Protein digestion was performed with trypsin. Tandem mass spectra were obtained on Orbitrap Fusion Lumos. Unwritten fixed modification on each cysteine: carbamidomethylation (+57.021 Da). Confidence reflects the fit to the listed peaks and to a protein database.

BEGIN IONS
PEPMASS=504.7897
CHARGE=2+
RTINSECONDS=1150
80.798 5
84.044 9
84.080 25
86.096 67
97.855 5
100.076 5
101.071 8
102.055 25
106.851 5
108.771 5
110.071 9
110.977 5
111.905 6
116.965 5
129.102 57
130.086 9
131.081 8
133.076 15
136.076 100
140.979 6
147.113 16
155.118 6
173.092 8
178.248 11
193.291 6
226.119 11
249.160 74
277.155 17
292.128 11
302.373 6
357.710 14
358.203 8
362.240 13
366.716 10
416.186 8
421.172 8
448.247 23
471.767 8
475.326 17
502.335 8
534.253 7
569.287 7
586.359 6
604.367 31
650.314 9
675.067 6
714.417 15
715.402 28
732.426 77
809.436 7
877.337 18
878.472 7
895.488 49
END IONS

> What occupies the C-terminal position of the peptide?
That is lysine (K).

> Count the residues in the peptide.
8 residues in total.

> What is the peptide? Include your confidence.
1. IYQEIKSK: 0.99

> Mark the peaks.
147.113	y(1)
362.240	y(3)
475.326	y(4)
604.367	y(5)
732.426	y(6)
366.716	y(6)(2+)
895.488	y(7)
448.247	y(7)(2+)
277.155	b(2)
534.253	b(4)
129.102	y(1)-18
130.086	y(1)-17
586.359	y(5)-18
714.417	y(6)-18
715.402	y(6)-17
357.710	y(6)-18(2+)
358.203	y(6)-17(2+)
249.160	a(2)
292.128	int. YQ
421.172	int. YQE
84.044	immonium E-18
84.080	immonium K-17
86.096	immonium L/I
101.071	immonium Q
102.055	immonium E
136.076	immonium Y

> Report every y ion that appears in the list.
y1, y3, y4, y5, y6 and y7.

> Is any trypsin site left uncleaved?
Yes; the enzyme missed 1, after K6.

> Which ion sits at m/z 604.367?
Identity of m/z 604.367: y(5) - the last 5 residues (EIKSK), charge 1+.

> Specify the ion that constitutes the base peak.
Peak at m/z 136.076, assigned immonium Y: the immonium ion of tyrosine.